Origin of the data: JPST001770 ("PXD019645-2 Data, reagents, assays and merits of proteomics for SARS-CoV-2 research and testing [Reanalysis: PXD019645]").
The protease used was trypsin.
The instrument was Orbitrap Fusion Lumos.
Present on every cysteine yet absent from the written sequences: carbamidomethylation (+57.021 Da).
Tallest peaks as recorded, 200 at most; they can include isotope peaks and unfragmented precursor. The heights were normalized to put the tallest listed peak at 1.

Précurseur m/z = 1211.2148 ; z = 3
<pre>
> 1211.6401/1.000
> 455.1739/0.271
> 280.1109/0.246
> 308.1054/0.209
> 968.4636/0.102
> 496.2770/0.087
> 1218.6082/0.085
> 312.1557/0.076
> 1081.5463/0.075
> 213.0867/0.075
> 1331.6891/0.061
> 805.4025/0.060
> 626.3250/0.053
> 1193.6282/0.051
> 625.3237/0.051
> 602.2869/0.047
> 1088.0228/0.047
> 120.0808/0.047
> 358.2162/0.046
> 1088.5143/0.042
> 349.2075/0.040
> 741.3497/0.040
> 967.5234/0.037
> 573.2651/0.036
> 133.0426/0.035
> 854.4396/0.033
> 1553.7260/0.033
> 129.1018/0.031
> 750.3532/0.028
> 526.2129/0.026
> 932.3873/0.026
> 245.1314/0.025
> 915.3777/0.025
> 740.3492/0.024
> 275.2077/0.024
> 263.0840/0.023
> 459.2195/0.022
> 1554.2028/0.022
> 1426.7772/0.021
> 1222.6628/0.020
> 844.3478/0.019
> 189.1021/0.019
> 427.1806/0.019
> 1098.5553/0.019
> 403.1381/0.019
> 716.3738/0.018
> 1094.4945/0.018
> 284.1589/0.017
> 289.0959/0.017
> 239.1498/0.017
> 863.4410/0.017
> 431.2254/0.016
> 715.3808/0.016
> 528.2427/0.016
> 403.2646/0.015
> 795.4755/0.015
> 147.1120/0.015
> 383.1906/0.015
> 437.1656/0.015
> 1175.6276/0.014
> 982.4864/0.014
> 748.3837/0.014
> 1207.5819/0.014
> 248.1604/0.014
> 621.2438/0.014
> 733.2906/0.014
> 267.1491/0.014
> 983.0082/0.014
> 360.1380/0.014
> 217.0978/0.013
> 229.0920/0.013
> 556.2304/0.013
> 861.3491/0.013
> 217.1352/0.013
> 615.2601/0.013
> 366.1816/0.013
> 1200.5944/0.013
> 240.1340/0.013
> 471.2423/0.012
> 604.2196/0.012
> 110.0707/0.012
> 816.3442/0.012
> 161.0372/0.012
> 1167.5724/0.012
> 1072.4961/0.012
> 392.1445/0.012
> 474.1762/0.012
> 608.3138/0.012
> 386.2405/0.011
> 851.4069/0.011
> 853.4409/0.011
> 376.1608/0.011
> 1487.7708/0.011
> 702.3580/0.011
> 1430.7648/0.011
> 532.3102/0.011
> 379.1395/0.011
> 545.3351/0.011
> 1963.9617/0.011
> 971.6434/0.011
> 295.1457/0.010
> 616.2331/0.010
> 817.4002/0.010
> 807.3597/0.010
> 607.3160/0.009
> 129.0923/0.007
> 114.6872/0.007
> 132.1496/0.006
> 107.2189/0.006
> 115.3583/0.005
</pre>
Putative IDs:
1. CFFAPDVFNCQAPDTGNMEVLHLYGSEEQKK (99%)
Calculated monoisotopic mass: 3630.6218 Da
Mass error: +0.2 ppm
Backbone bonds with an ion: 15 of 30
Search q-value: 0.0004
Order not shown by the fragments: C1-F2, P5-A12, P13-E19, S26-E27
Fragment annotation:
ion	m/z
immonium H	110.0707
immonium F	120.0808
y1-H2O	129.1018
a1	133.0426
y1	147.1120
PD internal	213.0867
FF-CO internal	267.1491
y2	275.2077
a2	280.1109
CQ internal	289.0959
FF internal	295.1457
b2	308.1054
PDV internal	312.1557
y6-NH3++	366.1816
APDV internal	383.1906
y3-NH3	386.2405
NCQ internal	403.1381
y3	403.2646
a3	427.1806
b3-H2O	437.1656
b3	455.1739
PDVF internal	459.2195
NCQA internal	474.1762
b4	526.2129
y4	532.3102
PDVFN internal	573.2651
PDVFNC internal	733.2906
y6	748.3837
y7	805.4025
y8	968.4636
y9	1081.5463
y19++	1088.0228
y10-H2O	1200.5944
y10	1218.6082
y11	1331.6891
y12	1430.7648
y27++	1553.7260